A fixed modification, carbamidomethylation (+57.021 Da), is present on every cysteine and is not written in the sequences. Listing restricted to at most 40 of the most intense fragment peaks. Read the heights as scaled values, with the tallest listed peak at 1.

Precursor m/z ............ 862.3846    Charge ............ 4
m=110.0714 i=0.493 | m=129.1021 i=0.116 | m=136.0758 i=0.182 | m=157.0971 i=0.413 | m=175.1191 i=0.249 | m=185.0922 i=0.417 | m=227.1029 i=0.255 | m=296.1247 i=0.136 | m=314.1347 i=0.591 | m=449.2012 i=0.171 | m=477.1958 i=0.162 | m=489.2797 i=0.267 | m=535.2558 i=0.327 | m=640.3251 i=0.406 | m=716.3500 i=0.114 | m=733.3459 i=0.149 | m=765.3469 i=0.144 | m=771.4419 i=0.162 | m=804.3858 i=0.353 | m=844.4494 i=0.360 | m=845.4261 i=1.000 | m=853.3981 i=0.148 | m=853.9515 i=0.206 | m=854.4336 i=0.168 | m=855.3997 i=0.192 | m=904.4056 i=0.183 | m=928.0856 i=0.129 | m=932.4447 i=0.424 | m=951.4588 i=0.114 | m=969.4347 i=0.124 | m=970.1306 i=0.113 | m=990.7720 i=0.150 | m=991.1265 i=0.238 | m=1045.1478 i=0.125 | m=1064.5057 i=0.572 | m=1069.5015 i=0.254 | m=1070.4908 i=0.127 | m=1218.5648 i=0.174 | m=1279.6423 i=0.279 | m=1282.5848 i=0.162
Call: SPEYSTAM[Oxidation]GAGGGHPEAFESSTPLHQAEDSQVR - 99%
Chemical formula: C144H216N42O55S
Mass error: -0.7 ppm
Cleavages seen: 16 of 32
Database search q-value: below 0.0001
From protein: Alpha-2-macroglobulin-like protein 1 (A2ML1, A8K2U0)
Observed mass: 3445.509 Da
Peak annotations: 110.0714 H immonium; 136.0758 Y immonium; 157.0971 a2; 175.1191 y1; 185.0922 b2; 227.1029 internal PE; 296.1247 b3-H2O; 314.1347 b3; 449.2012 a4; 477.1958 b4; 489.2797 y4; 535.2558 y9^2+; 640.3251 y11^2+; 733.3459 y6; 804.3858 y7; 855.3997 y25^3+; 904.4056 y26^3+; 928.0856 y27^3+; 932.4447 y8; 951.4588 y17^2+; 990.7720 y29^3+; 1045.1478 y30^3+; 1064.5057 y19^2+; 1069.5015 y9; 1218.5648 y23^2+; 1279.6423 y11; 1282.5848 y25^2+

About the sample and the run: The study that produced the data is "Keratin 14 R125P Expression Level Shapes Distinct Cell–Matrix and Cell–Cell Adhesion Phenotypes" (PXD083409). Sample organism: Homo sapiens. The proteins were cleaved with trypsin. The measurements were made on Q Exactive HF.